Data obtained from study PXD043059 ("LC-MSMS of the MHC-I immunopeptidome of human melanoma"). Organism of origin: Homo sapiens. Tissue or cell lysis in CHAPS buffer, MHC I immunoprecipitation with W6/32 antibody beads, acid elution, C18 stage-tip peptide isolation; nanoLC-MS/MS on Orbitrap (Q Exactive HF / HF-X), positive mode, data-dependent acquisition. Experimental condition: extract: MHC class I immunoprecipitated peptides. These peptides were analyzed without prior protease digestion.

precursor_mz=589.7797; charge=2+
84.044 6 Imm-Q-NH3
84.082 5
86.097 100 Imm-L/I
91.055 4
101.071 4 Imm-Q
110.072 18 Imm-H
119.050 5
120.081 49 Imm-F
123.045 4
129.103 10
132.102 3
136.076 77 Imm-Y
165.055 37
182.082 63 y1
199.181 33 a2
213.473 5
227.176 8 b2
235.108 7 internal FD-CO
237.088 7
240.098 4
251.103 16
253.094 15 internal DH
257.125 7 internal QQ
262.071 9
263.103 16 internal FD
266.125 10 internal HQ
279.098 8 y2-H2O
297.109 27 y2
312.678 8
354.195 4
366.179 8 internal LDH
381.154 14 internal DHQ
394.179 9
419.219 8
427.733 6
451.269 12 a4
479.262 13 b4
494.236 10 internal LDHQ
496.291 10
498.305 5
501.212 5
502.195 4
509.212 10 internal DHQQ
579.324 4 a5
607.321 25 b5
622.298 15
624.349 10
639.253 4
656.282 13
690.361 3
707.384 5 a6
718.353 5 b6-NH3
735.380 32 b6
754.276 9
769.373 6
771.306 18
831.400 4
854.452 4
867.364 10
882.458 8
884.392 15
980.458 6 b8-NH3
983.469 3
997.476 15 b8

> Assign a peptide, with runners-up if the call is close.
{"ILDHQQFDY": "99%"}

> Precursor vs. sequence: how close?
Calculated m/z: 589.7775; error: +3.8 ppm.